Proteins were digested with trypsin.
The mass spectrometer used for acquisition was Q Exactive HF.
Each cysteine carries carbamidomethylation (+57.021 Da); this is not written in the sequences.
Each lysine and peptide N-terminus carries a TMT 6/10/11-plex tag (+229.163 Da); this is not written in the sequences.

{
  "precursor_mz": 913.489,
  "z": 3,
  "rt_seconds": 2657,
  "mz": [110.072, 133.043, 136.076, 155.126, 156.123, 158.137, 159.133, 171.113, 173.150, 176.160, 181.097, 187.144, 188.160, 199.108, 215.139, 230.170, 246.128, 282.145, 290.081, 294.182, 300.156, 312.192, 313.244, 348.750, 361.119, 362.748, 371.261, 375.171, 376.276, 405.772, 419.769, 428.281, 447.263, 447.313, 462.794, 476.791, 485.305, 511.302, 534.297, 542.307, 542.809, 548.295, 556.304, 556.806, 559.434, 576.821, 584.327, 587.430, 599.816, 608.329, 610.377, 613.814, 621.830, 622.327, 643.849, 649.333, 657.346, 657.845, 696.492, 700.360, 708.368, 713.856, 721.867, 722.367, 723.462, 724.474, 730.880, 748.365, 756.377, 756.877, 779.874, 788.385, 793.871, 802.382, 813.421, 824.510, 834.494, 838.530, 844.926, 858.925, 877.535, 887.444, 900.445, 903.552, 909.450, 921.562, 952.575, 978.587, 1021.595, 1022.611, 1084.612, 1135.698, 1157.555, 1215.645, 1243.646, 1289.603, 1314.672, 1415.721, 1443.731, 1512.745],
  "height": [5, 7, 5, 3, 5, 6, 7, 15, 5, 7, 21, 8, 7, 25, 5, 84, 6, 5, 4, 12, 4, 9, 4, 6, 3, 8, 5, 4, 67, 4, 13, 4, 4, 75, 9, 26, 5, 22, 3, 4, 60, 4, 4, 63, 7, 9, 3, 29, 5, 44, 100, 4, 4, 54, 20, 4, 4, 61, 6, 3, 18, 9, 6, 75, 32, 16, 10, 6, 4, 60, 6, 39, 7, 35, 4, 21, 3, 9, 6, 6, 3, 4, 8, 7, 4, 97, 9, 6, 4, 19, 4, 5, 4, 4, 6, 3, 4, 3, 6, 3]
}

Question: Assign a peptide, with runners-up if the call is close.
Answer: KHNNCMAECLTPTIYAK (firm)

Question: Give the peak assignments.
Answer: Imm-H = 110.072; Imm-C(cam) = 133.043; Imm-Y = 136.076; internal TP-CO = 171.113; internal TP-H2O = 181.097; internal LT-CO = 187.144; internal TP = 199.108; internal LT = 215.139; tag ion = 230.170; internal TPT-H2O = 282.145; internal EC = 290.081; internal LTP-H2O = 294.182; internal TPT = 300.156; internal LTP = 312.192; internal AEC = 361.119; b2 2+ = 362.748; internal CLT = 375.171; y1 = 376.276; b3 2+ = 419.769; y2 = 447.313; b4 2+ = 476.791; b5-NH3 2+ = 548.295; b5 2+ = 556.806; a1 = 559.434; b1 = 587.430; y3 = 610.377; b6-NH3 2+ = 613.814; b6 2+ = 622.327; b7-NH3 2+ = 649.333; b7 2+ = 657.845; a2 = 696.492; b8-NH3 2+ = 713.856; b8 2+ = 722.367; y4 = 723.462; b9-NH3 2+ = 793.871; b9 2+ = 802.382; y5 = 824.510; b3 = 838.530; b10 2+ = 858.925; b11-H2O 2+ = 900.445; y6-H2O = 903.552; b11 2+ = 909.450; y6 = 921.562; b4 = 952.575; y7 = 1022.611; y8 = 1135.698; a6 = 1215.645; b6 = 1243.646; b8 = 1443.731

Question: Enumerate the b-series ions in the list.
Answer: b1, b2, b3, b4, b5, b6, b7, b8, b9, b10 and b11.

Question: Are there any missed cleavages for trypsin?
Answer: 1; cleavage was missed after K1.